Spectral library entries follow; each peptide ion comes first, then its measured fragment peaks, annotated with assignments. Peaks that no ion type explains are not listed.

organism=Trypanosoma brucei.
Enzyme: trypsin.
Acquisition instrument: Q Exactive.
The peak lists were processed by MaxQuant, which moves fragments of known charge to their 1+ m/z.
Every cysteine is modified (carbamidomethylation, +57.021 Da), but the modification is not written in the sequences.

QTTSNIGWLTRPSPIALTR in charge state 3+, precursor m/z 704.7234
  (101.0714,84) a1
  (159.0917,82) immonium W
  (175.1194,92) y1
  (185.0925,71) int(PS)
  (202.0817,20) int(SN)
  (212.1031,48) b2-H2O
  (213.0870,28) b2-NH3
  (215.1390,21) int(LT)
  (228.1351,50) int(NI)
  (230.1134,91) b2
  (628.2906,17) b6-NH3
  (790.9749,124) y14++
  (847.9857,70) y15++
  (854.5121,60) y8
  (1111.6595,86) y10
  (1224.7463,160) y11
  (1410.8153,102) y12
  (1467.8480,999) y13
  (1782.0027,328) y16
  (1883.0498,529) y17
  (1984.0990,152) y18
How sure: 99%

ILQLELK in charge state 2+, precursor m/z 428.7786
  (101.0715,143) immonium Q
  (102.0554,57) immonium E
  (129.1025,190) y1-H2O
  (130.0867,80) y1-NH3
  (147.1130,199) y1
  (199.1807,999) a2
  (214.1550,51) int(LQ-CO)
  (225.1234,81) int(LE-H2O)
  (227.1756,223) b2
  (242.1501,247) int(LQ)
  (242.1854,46) y2-H2O
  (243.1332,94) int(LE)
  (260.1971,348) y2
  (353.1815,76) int(QLE-H2O)
  (355.2344,96) b3
  (371.1923,166) int(QLE)
  (371.2303,108) y3-H2O
  (389.2401,126) y3
  (484.2761,157) int(LQLE)
  (502.3237,326) y4
  (612.3718,310) y5-H2O
  (613.3575,625) y5-NH3
  (630.3825,699) y5
  (743.4660,849) y6
How sure: 99%

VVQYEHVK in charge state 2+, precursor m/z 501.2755
  (101.0714,196) immonium Q
  (102.0556,43) immonium E
  (110.0719,542) immonium H
  (129.1027,841) y1-H2O
  (130.0867,197) y1-NH3
  (136.0756,233) immonium Y
  (147.1127,233) y1
  (171.1492,999) a2
  (199.1445,177) b2
  (228.1353,55) int(VQ)
  (327.2049,48) b3
  (383.2400,119) y3
  (393.2011,140) y6-H2O++
  (430.1716,32) int(YEH)
  (451.7452,31) y7++
  (512.2829,40) y4
  (675.3444,362) y5
  (785.3934,76) y6-H2O
  (786.3832,859) y6-NH3
  (803.3990,203) y6
  (902.4708,65) y7
How sure: 99%